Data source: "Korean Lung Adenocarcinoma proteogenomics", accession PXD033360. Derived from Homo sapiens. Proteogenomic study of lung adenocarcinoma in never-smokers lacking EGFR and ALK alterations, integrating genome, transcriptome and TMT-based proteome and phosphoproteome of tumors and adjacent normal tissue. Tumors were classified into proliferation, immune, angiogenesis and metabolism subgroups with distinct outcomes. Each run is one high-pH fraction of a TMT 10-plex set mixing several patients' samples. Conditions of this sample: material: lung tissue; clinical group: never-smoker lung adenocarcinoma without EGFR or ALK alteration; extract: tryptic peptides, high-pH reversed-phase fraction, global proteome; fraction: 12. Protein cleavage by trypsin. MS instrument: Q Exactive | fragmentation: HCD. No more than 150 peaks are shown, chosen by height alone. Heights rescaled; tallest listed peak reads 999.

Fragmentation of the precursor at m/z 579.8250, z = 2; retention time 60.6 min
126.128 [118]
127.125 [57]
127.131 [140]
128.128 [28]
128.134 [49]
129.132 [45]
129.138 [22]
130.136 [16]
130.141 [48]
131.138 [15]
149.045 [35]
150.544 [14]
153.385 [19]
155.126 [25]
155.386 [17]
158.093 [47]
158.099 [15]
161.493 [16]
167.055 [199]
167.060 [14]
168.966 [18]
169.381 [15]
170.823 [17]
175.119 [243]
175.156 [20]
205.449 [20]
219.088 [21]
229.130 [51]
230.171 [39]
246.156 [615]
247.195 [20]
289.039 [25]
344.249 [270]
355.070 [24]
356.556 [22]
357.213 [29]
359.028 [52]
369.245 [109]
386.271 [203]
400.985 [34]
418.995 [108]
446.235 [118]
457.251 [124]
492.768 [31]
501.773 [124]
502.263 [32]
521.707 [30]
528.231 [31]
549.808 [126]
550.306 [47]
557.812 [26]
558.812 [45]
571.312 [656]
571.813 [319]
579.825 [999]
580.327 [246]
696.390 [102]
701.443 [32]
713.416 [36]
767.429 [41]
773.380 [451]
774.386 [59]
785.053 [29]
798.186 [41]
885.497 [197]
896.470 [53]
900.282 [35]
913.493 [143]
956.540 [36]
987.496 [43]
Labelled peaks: tag reporter at 126.128; tag reporter at 127.125; tag reporter at 127.131; tag reporter at 128.128; tag reporter at 128.134; tag reporter at 129.132; tag reporter at 129.138; tag reporter at 130.136; tag reporter at 130.141; tag reporter at 131.138; y1-NH3 at 158.093; y1 at 175.119; y2-NH3 at 229.130; intact tag at 230.171; y2 at 246.156; b4^2+ at 357.213; b1 at 386.271; y4 at 446.235; b6^2+ at 457.251; b7^2+ at 492.768; int. PTEAE at 528.231; precursor-NH3^2+ at 571.312; precursor-NH3^2+ 13C at 571.813; precursor^2+ at 579.825; precursor^2+ 13C at 580.327; b4-NH3 at 696.390; b4 at 713.416; b5-NH3 at 767.429; y7 at 773.380; y7 13C at 774.386; a6 at 885.497; b6-NH3 at 896.470; b6 at 913.493
Top hit: [TMT6plex]-RPTEAEAR [75%]